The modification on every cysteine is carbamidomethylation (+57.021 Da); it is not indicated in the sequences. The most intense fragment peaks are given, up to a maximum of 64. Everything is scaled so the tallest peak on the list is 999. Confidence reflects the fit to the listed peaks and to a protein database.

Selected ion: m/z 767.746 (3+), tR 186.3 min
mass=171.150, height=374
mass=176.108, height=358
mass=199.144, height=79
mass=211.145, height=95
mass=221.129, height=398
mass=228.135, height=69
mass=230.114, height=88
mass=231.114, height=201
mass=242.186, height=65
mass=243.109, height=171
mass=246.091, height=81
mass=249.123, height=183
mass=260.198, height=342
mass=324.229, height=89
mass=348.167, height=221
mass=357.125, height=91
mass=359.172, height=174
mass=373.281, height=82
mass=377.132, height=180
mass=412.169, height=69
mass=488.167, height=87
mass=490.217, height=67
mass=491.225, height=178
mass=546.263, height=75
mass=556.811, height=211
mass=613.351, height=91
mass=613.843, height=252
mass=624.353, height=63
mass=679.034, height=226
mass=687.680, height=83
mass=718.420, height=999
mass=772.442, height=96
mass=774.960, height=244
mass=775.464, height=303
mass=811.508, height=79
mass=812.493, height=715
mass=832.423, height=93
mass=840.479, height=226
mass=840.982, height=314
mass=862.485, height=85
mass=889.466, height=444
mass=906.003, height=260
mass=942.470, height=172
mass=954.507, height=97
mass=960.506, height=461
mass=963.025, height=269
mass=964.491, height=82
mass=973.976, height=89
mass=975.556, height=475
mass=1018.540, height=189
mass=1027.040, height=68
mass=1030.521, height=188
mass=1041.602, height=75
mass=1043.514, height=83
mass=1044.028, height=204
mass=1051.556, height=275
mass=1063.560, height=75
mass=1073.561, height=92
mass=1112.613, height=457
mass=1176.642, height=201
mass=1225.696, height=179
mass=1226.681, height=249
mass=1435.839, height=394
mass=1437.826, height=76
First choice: FTQNMMLPIIHYPNEVIIK
How sure: 99%
Modified residues: none
Theoretical neutral mass: 2300.2061 Da
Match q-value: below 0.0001
From protein: NAD(P)H oxidoreductase RTN4IP1, mitochondrial (Rtn4ip1, Q924D0)
Species: Mus musculus
Fragment matches: y2 = 260.198 | y3 = 373.281 | y7 = 812.493 | y8 = 975.556 | y9 = 1112.613 | y9(2+) = 556.811 | y10 = 1225.696 | y10(2+) = 613.351 | y12 = 1435.839 | y12(2+) = 718.420 | y13(2+) = 774.960 | y14(2+) = 840.479 | y15(2+) = 906.003 | y16(2+) = 963.025 | b2 = 249.123 | b4 = 491.225 | y2-H2O = 242.186 | y16-NH3(2+) = 954.507 | y17-NH3(2+) = 1018.540 | b2-H2O = 231.114 | b3-H2O = 359.172 | a2 = 221.129 | int. LP = 211.145 | int. TQ = 230.114 | int. QN = 243.109 | int. NM = 246.091 | int. LPI = 324.229 | int. NMM = 377.132 | int. NMML = 490.217 | int. PIIHY = 624.353 | y13(2+) M+1 = 775.464 | y14(2+) M+1 = 840.982

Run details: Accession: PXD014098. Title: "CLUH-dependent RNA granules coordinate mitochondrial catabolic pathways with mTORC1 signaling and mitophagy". Sample species: Mus musculus. Digested with trypsin. The fragmentation method was HCD, and the measurements were made on Q Exactive.